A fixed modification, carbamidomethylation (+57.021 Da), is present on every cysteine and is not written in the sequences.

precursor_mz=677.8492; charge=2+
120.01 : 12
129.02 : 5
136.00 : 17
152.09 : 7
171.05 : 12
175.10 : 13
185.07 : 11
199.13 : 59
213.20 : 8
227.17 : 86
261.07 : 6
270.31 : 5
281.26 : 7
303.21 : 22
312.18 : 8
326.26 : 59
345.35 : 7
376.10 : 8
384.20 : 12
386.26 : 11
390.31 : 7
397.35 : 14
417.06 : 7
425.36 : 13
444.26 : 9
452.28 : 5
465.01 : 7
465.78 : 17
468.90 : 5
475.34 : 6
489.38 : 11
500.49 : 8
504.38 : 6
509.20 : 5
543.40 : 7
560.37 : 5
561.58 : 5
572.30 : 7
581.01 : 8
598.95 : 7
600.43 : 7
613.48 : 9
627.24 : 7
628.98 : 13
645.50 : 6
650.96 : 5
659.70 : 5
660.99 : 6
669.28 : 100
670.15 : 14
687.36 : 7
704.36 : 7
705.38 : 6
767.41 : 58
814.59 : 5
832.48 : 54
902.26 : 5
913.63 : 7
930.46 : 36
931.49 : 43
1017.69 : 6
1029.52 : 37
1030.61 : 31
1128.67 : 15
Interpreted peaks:
y1 +R: 175.10
y2 +Q: 303.21
y5 +PWT[Phospho]: 767.41
y5^2: 384.20
y6 +Y: 930.46
y6^2: 465.78
y7 +V: 1029.52
y8 +V: 1128.67
b2 +LL: 227.17
b3 +V: 326.26
b4 +V: 425.36
y3-98: 386.26
y4-98: 572.30
y6-98: 832.48
y7-98: 931.49
a2: 199.13
a4: 397.35
precursor-98^2: 628.98
imm. Y: 136.00
Peptide candidates:
1) LLVVYPWT[Phospho]QR, probability 0.99
Elemental formula: C62H96N15O17P | Monoisotopic mass: 1353.6846 Da | Bonds covered: 6 of 9 | Stretches of unproven order: P6-T8

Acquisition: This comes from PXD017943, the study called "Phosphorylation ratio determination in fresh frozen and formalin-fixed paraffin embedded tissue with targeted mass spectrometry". Species sampled: Homo sapiens. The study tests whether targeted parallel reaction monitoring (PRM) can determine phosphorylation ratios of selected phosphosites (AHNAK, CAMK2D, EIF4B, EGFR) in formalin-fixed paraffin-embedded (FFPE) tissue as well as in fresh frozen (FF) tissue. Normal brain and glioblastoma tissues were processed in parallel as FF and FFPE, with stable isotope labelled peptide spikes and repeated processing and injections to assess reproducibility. Recorded for this sample: material: formalin-fixed paraffin-embedded brain tissue; clinical group: glioblastoma multiforme. The peptides were measured on Orbitrap Fusion Lumos. Low-resolution MS/MS; allow 0.5 m/z on fragment masses.